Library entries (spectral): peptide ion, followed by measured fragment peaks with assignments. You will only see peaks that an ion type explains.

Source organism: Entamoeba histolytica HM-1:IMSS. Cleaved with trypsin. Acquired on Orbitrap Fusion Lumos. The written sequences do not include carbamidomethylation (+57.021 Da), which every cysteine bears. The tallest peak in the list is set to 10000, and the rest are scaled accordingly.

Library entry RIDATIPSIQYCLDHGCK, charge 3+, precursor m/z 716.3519
157.097: 750 (int(PS-CO))
167.082: 1296 (int(PS-H2O))
185.092: 1838 (int(PS))
201.124: 990 (int(SI))
215.139: 1783 (int(TI))
242.151: 755 (int(IQ))
274.122: 1245 (int(CL))
307.143: 681 (y2)
364.165: 1478 (y3)
385.219: 825 (b3)
426.236: 906 (int(PSIQ))
501.224: 2871 (y4)
539.292: 701 (b5-H2O)
557.304: 4094 (b5)
582.239: 1078 (y9-NH3^2)
616.250: 1429 (y5)
642.393: 2969 (a6)
670.388: 10000 (b6)
729.335: 1545 (y6)
739.325: 751 (y12^2)
826.483: 878 (a8)
836.463: 2778 (b8-H2O)
854.473: 4421 (b8)
889.366: 2839 (y7)
939.562: 1829 (a9)
967.558: 2249 (b9)
1052.428: 5103 (y8)
1095.614: 1663 (b10)
1162.474: 561 (y9-H2O)
1163.461: 2474 (y9-NH3)
1180.487: 2203 (y9)
1380.602: 734 (y11)
1477.655: 863 (y12)
Confidence: 0.99

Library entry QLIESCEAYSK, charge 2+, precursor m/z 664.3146
147.113: 3133 (y1)
214.155: 10000 (a2)
224.140: 4022 (b2-H2O)
234.145: 4650 (y2)
242.150: 4597 (b2)
338.207: 2241 (b3-NH3)
397.208: 3316 (y3)
448.148: 2145 (int(SCEA))
468.244: 3048 (y4)
655.308: 4361 (p-H2O^2)
757.319: 1923 (y6)
844.351: 7680 (y7)
913.408: 3051 (b8-H2O)
955.380: 1929 (y8-H2O)
973.393: 8463 (y8)
1086.473: 6873 (y9)
Confidence: 0.99

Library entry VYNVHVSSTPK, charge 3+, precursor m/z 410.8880
129.102: 5312 (y1-H2O)
130.086: 3271 (y1-NH3)
136.076: 10000 (imm Y)
147.113: 5156 (y1)
226.155: 1445 (y2-H2O)
235.144: 1459 (a2)
244.166: 5566 (y2)
345.214: 668 (y3)
351.178: 781 (int(NVH))
377.181: 533 (b3)
378.207: 2006 (y7^2)
427.741: 1050 (y8^2)
484.762: 1074 (y9^2)
514.241: 991 (int(YNVH))
519.278: 1526 (y5)
566.294: 1846 (y10^2)
613.315: 532 (b5)
618.345: 1788 (y6)
755.405: 2356 (y7)
854.471: 728 (y8)
Confidence: 0.99

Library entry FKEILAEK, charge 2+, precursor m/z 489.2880
102.055: 916 (imm E)
120.081: 6340 (imm F)
129.102: 10000 (y1-H2O)
130.086: 1282 (y1-NH3)
147.113: 2329 (y1)
258.144: 877 (y2-H2O)
276.168: 2861 (b2)
347.192: 1022 (y3)
405.210: 2592 (b3)
407.240: 484 (y7-NH3^2)
415.753: 1106 (y7^2)
427.256: 409 (int(EILA))
460.277: 769 (y4)
518.293: 3842 (b4)
573.362: 849 (y5)
631.378: 3009 (b5)
684.393: 713 (y6-H2O)
702.401: 3702 (y6)
830.498: 852 (y7)
Confidence: 0.99